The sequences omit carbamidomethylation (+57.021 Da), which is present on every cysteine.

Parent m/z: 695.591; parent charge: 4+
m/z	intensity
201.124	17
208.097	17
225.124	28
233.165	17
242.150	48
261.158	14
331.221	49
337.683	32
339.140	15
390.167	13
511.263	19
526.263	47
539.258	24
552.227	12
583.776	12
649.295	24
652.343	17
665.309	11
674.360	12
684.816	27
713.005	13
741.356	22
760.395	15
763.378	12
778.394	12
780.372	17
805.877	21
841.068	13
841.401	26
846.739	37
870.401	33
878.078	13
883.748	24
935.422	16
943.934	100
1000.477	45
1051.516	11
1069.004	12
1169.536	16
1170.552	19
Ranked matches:
1. LQSLSNHLFEELAMDVYDEVDRR: secure
Formula: C120H187N33O41S | Theoretical neutral mass: 2778.3283 Da | Explained intensity: 73% | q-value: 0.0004 | Protein match: ARF GTPase-activating protein GIT2 (GIT2, Q14161) | Position in protein: 270-292 | Order taken from the database: L1-Q2, S3-L4, S5-N6, V16-D18, E19-D21
Peaks accounted for: SL internal at 201.124 | b2-NH3 at 225.124 | LF-CO internal at 233.165 | b2 at 242.150 | LF internal at 261.158 | y2 at 331.221 | y5^2 at 337.683 | SNH internal at 339.140 | y8^2 at 526.263 | y9^2 at 583.776 | y10^2 at 649.295 | y5 at 674.360 | y11^2 at 684.816 | y17^3 at 713.005 | y12^2 at 741.356 | b7-NH3 at 763.378 | y13^2 at 805.877 | y21^3 at 846.739 | y14^2 at 870.401 | y7-NH3 at 935.422 | y15^2 at 943.934 | y16^2 at 1000.477 | y8 at 1051.516 | y17^2 at 1069.004 | y19^2 at 1169.536

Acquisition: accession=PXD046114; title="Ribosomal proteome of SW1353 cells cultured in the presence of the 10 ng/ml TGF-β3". The analysed material came from Homo sapiens. Enzyme used for proteolysis: trypsin. The instrument used was Q Exactive HF.